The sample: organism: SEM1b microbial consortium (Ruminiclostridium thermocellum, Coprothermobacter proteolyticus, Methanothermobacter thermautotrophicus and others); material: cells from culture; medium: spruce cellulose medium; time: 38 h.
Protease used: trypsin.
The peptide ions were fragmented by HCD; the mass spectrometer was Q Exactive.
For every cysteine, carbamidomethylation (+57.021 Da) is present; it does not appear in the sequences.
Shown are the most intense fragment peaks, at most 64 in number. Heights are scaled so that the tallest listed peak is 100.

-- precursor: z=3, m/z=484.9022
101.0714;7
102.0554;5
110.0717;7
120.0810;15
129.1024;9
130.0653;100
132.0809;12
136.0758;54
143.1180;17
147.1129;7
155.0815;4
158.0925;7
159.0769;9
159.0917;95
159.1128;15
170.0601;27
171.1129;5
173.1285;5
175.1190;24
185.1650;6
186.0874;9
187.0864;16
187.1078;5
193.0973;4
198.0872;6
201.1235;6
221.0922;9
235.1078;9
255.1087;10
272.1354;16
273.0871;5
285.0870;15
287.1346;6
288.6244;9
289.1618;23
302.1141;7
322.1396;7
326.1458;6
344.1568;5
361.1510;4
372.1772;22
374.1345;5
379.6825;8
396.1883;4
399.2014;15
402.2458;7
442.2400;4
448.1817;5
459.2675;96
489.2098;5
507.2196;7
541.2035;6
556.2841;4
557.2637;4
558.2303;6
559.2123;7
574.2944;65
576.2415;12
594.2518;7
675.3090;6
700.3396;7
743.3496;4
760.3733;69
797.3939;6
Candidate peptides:
- YGTGQSVWDGINR, probability 99%
PTMs: none | Calculated monoisotopic mass: 1451.6793 Da | Measured neutral mass: 1451.685 Da
Fragment matches: 175.1190: y1 +R; 289.1618: y2 +N; 402.2458: y3 +I; 459.2675: y4 +G; 574.2944: y5 +D; 760.3733: y6 +W; 221.0922: b2 +YG; 322.1396: b3 +T; 507.2196: b5 +GQ; 594.2518: b6 +S; 158.0925: y1-NH3; 272.1354: y2-NH3; 442.2400: y4-NH3; 556.2841: y5-H2O; 557.2637: y5-NH3; 743.3496: y6-NH3; 372.1772: y6-NH3²⁺; 361.1510: b4-H2O; 489.2098: b5-H2O; 576.2415: b6-H2O; 675.3090: b7-H2O; 193.0973: a2; 143.1180: int GI-CO; 159.0769: int GT; 159.1128: int SV-CO; 171.1129: int GI; 186.0874: int GQ; 187.1078: int SV; 287.1346: int TGQ; 302.1141: int WD; 344.1568: int GTGQ; 101.0714: immonium Q; 136.0758: immonium Y; 159.0917: immonium W